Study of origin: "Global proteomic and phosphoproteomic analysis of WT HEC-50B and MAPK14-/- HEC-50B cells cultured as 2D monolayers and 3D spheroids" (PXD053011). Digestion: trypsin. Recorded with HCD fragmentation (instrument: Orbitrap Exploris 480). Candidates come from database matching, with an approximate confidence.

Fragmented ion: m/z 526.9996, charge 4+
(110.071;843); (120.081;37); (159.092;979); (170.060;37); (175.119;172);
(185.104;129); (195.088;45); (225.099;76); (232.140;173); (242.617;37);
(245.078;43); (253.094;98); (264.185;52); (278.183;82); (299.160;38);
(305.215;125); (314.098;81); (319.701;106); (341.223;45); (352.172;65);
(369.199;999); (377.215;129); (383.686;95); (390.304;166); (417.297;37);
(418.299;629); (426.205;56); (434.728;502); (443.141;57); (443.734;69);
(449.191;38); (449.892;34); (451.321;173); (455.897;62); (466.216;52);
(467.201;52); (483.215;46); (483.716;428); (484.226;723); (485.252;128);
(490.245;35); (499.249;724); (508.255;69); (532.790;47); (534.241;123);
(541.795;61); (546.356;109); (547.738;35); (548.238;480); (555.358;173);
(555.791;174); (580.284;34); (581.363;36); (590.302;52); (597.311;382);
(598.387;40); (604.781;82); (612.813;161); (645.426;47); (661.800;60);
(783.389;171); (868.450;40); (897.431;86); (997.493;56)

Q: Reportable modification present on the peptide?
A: Yes. Modification(s): a TMTpro tag on the N-terminus and phosphorylation on T3.

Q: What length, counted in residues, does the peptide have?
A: The peptide is 14 residues long.

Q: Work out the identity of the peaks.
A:
- 110.071: imm H
- 159.092: imm W
- 175.119: y1
- 185.104: y3^2
- 195.088: HG internal
- 225.099: DH-CO internal
- 232.140: y2
- 242.617: y4^2
- 245.078: DE internal
- 253.094: DH internal
- 278.183: b2^2
- 299.160: y5^2
- 305.215: cleaved tag
- 319.701: b3-H3PO4^2
- 352.172: y3-NH3
- 369.199: y3
- 377.215: b4-H3PO4^2
- 383.686: y6-NH3^2
- 390.304: a1
- 418.299: b1
- 426.205: b4^2
- 434.728: b5-H3PO4^2
- 466.216: y4-H2O
- 467.201: y4-NH3
- 483.716: b5^2
- 484.226: y4
- 499.249: b6-H3PO4^2
- 548.238: b6^2
- 555.358: b2
- 555.791: b7-H3PO4^2
- 580.284: y5-NH3
- 597.311: y5
- 604.781: b7^2
- 612.813: b8-H3PO4^2
- 661.800: b8^2
- 783.389: y6
- 868.450: b5-H3PO4
- 897.431: y7
- 997.493: b6-H3PO4

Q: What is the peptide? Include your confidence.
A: [TMTpro]-LHT[Phospho]DDELNWLDHGR, probability 99%

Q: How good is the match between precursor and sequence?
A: Using the theoretical m/z of 526.9998, one obtains an error of -0.3 ppm.

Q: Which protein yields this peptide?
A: Talin-1 (TLN1, Q9Y490), residues 165 to 178.

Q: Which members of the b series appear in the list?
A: b1, b2, b4, b5, b6, b7 and b8.